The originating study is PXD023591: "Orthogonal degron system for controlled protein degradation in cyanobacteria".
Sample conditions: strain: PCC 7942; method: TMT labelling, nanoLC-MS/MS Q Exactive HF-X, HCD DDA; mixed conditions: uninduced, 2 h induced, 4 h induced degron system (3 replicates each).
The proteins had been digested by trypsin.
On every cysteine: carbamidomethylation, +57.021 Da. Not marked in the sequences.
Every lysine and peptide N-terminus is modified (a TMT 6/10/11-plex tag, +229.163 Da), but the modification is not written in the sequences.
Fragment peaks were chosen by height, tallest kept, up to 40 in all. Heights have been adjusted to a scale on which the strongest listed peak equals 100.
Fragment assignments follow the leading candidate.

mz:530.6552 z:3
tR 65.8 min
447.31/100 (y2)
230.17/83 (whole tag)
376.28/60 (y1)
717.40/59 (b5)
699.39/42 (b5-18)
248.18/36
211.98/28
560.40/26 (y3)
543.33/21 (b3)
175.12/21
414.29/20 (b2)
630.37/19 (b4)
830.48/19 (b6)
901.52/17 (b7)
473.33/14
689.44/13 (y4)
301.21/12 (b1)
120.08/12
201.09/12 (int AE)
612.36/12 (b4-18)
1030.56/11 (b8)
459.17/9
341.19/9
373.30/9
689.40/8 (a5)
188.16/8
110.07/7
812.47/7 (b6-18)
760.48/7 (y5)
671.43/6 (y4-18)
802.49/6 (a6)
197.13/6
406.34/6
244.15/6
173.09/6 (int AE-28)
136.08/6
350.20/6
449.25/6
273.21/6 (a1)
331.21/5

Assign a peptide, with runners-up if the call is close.
ALESSLAEIAK, secure

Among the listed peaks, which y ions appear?
y1, y2, y3, y4 and y5.

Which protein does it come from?
Large ribosomal subunit protein uL5 (rplE, Q31L19), residues 48 to 58.